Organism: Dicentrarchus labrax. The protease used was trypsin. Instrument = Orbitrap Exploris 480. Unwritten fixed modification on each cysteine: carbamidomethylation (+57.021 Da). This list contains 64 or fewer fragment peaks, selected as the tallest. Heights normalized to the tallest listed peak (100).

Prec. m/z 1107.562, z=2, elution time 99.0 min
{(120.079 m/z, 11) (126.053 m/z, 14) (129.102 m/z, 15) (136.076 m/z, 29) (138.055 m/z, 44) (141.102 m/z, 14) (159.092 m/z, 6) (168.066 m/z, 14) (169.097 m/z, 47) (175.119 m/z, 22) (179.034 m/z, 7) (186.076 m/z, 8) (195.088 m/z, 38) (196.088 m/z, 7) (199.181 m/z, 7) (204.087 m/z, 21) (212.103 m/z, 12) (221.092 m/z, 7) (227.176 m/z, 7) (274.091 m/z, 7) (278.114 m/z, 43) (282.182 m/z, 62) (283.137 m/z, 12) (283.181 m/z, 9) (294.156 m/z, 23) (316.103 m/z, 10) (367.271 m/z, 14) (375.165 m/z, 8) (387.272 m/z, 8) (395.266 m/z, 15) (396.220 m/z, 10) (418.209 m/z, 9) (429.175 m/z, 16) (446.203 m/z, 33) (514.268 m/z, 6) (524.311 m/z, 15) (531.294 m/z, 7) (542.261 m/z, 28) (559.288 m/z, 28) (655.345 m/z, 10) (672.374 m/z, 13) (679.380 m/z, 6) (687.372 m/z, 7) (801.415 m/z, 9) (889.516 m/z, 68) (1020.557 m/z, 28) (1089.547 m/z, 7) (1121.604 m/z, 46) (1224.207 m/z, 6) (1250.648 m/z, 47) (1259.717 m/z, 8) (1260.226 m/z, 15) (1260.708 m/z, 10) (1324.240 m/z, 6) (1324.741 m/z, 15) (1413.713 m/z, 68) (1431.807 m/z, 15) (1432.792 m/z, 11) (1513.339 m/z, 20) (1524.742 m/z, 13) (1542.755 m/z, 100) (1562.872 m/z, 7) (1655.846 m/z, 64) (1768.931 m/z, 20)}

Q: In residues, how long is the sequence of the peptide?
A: Peptide length = 18 residues.

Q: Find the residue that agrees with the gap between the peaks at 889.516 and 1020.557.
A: Peak-to-peak difference 131.041; matches methionine (M), residue mass 131.040.

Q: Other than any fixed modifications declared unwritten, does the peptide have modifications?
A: Modifications to report: none.

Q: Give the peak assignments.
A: y(1) (175.12); y(3) (387.27); y(5) (679.38); y(7) (889.52); y(8) (1020.56); y(9) (1121.60); y(10) (1250.65); y(11) (1413.71); y(12) (1542.76); y(13) (1655.85); y(14) (1768.93); b(2) (278.11); b(3) (375.17); b(4) (446.20); b(5) (559.29); b(6) (672.37); b(7) (801.42); y(12)-H2O (1524.74); b(4)-NH3 (429.18); b(5)-NH3 (542.26); b(6)-NH3 (655.35); a(4) (418.21); a(5) (531.29); int(PA-CO) (141.10); int(PA) (169.10); int(LI-CO) (199.18); int(NP) (212.10); int(LI) (227.18); int(PAL) (282.18); int(PALI) (395.27); int(PALIE) (524.31); int(PALIEY) (687.37); imm. Y (136.08)

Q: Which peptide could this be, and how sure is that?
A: YNPALIEYETMPIYELVR (prob. 99%)

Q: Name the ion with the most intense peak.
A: The signal at m/z 1542.755 is annotated y(12): the last 12 residues (EYETMPIYELVR), charge 1+.